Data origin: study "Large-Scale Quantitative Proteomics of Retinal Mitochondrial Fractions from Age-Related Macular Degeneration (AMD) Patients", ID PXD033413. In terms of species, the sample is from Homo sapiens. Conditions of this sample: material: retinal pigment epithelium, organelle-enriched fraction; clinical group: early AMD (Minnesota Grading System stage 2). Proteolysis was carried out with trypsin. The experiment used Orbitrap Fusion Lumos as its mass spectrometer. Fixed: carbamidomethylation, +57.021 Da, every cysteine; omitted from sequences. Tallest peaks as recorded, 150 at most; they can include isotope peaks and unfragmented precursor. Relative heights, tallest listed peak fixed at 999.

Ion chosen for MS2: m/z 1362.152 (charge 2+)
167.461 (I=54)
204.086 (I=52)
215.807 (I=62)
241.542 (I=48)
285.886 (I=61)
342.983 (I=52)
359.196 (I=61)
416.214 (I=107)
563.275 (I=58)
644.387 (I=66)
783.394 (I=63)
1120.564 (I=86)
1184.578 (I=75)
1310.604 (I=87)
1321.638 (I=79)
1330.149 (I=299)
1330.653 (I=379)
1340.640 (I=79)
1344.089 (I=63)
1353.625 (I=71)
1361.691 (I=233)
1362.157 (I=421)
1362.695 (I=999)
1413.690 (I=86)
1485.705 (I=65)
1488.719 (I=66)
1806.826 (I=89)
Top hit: TPELNLDQFHDKTPYTIM(ox)FGPDK
ID confidence: 90%
Alternative assignments: none
Modifications: oxidation on M18; Calculated mass: 2722.2949 Da; Explained intensity: 29%; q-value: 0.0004; From protein: Calnexin (CANX, P27824); Taxon: Homo sapiens; Stretches of unproven order: T1-D7, Q8-D11, K12-T13, P14-M18, P21-K23
Peak labels:
359.20 → y(3)+
416.21 → y(4)+
563.28 → y(5)+
783.39 → b(7)+
1120.56 → y(10)-CH4SO+
1184.58 → y(10)+
1310.60 → b(11)+
1353.63 → p-NH3++
1362.16 → p++
1413.69 → y(12)+